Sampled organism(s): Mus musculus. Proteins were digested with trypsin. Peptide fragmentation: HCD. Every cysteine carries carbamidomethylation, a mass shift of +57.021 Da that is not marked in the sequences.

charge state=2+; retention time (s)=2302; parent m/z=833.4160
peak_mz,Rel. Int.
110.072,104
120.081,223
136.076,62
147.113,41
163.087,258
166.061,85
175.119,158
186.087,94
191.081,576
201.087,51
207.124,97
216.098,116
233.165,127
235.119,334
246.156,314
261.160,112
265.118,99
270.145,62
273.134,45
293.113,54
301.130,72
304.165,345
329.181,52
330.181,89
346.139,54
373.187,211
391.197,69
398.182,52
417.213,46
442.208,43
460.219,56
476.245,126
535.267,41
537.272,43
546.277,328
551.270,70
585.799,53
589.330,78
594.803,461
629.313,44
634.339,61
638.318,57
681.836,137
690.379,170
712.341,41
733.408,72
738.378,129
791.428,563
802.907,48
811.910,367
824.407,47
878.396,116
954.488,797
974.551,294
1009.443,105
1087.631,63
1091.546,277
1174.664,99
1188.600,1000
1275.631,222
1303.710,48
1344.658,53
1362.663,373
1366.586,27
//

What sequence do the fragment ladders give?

Precursor at m/z 833.4160 and 2+, hence neutral mass 1664.817 Da.

y ions read from the C-terminal end; the starting point is water plus a proton (19.018):
y1 175.119: +156.101 = R
y2 246.156: +71.037 = A
y4 476.245: +230.089 = a gap consistent with E + T, or M + V
y5 589.330: +113.085 = L/I
y6 690.379: +101.049 = T
y7 791.428: +101.049 = T
y8 954.488: +163.060 = Y
y9 1091.546: +137.058 = H
y10 1188.600: +97.054 = P
y11 1275.631: +87.031 = S
y12 1362.663: +87.032 = S
From the last y ion to the whole peptide (MH+): 303.16 = a gap consistent with F + R

In the b series, reading runs from the N-terminus and begins at a proton (1.007):
b1 191.081: +190.074 = F with the terminal +43.01
b2 304.165: +113.084 = L/I
b3 391.197: +87.032 = S
b ion 712.341: +321.144 = a stretch of undetermined residues

These singly charged ions give only part of the sequence: (+43.01)-FLSSPHYTTL[230.089]AR. Mass does not tell L from I, so L stands for either.

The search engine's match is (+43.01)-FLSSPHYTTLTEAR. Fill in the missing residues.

TE accounts for the 230.089 gap (calc. 230.090).
Calculated mass 1664.816 Da; observed 1664.817 Da.

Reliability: 0.85
Annotated peaks:
imm. H: 110.07
imm. F: 120.08
imm. Y: 136.08
a1: 163.09
y1: 175.12
b1: 191.08
EA internal: 201.09
PH-CO internal: 207.12
PH internal: 235.12
y2: 246.16
YT internal: 265.12
HY-CO internal: 273.13
HY internal: 301.13
b2: 304.17
b3-H2O: 373.19
b3: 391.20
PHY internal: 398.18
b4-H2O: 460.22
y4: 476.25
y9-H2O²⁺: 537.27
y9²⁺: 546.28
y10-H2O²⁺: 585.80
y5: 589.33
y10²⁺: 594.80
y11-H2O²⁺: 629.31
y11²⁺: 638.32
y12²⁺: 681.84
y6: 690.38
b6: 712.34
y13²⁺: 738.38
y7: 791.43
precursor-H2O²⁺: 824.41
y8: 954.49
y9: 1091.55
y10: 1188.60
y11: 1275.63
y12-H2O: 1344.66
y12: 1362.66